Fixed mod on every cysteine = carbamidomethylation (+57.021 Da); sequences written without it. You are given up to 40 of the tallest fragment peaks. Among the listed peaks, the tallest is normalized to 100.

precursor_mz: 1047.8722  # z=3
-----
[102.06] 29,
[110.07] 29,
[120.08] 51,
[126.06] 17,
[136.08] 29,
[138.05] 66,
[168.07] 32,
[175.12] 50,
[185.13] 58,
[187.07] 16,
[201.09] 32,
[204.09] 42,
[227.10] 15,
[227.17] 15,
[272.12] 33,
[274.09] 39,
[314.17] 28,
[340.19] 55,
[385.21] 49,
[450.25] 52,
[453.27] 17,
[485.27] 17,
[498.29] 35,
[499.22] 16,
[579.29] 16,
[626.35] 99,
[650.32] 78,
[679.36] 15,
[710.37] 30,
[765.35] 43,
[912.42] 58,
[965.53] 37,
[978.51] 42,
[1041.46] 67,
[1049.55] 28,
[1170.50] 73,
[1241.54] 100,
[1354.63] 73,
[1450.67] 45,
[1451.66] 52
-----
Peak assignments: {"175.12": "y1 +R", "450.25": "y3 +FQ", "579.29": "y4 +E", "650.32": "y5 +A", "765.35": "y6 +D", "912.42": "y7 +F", "1041.46": "y8 +E", "1170.50": "y9 +E", "1241.54": "y10 +A", "1354.63": "y11 +L", "185.13": "b2 +LA", "314.17": "b3 +E", "385.21": "b4 +A", "498.29": "b5 +L", "626.35": "b6 +Q", "965.53": "b9 +PEL", "1450.67": "y12-NH3", "187.07": "GE internal", "201.09": "AE internal", "227.10": "PE internal", "227.17": "IL internal", "272.12": "AEA internal", "340.19": "PEL internal", "453.27": "ELPL internal", "679.36": "PELPLE internal", "102.06": "imm. E", "120.08": "imm. F", "1451.66": "y12-NH3 M+1"}
First choice: LAEALQPELPLELGEAILAEEFDAEFQR
Match confidence: near certain, 99%
Lower-ranked matches: n/a
Formula: C142H221N33O47
Monoisotopic mass: 3140.5918 Da
Error: +1.0 ppm
Matched intensity: 77%
Taxon: Homo sapiens

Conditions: Source species: Homo sapiens. The sample: strain: HEK293; material: cells; extract: total proteome; method: SILAC labelling; fraction: 08. Proteolytic enzyme: trypsin. Fragmentation: HCD.